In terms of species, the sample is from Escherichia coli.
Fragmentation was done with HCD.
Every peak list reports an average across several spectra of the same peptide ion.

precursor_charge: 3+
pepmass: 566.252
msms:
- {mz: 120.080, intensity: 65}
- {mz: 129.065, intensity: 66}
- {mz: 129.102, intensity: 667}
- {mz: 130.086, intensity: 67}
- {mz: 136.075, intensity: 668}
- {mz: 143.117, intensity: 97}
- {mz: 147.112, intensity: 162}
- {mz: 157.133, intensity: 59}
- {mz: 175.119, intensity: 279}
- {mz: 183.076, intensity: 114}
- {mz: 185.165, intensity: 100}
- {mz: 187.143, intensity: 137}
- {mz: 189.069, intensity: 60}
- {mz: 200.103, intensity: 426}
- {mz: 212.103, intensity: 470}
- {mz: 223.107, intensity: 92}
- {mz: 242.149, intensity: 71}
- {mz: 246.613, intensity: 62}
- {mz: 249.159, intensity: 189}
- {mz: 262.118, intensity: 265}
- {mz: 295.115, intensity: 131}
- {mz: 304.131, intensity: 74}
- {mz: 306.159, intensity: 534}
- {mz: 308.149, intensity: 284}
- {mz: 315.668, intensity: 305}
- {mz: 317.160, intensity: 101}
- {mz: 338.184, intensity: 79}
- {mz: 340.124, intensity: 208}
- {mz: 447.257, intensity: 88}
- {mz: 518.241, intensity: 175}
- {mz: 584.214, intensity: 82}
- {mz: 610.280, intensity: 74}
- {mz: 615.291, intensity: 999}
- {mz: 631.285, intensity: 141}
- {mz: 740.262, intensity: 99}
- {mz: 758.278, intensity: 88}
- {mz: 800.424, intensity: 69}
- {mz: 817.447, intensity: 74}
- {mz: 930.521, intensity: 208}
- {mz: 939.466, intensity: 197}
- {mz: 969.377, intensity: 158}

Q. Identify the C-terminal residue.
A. Residue: arginine (R).

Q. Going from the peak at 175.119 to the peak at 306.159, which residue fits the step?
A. They sit 131.040 apart, and that matches methionine (M) (residue mass 131.040).

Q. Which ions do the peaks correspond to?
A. 175.119 -> y1 +R; 306.159 -> y2 +M; 518.241 -> y4 +PD; 615.291 -> y5 +P; 308.149 -> y5++; 939.466 -> y8 +PNI; 340.124 -> b3 +HSD; 584.214 -> b5 +PM(+15.99); 758.278 -> b7 +SS; 969.377 -> b9 +PN; 740.262 -> b7-H2O

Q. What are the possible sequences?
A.
1. HSDPM(+15.99)SSPNIPPDMR	99%

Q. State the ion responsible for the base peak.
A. For m/z 615.291, the assignment is y5: the last 5 residues (PPDMR), charge 1+.

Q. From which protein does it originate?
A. Putative lipopolysaccharide biosynthesis O-acetyl transferase WbbJ (wbbJ, P37750), residues 112 to 126.

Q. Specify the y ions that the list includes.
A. y1, y2, y4, y5 and y8.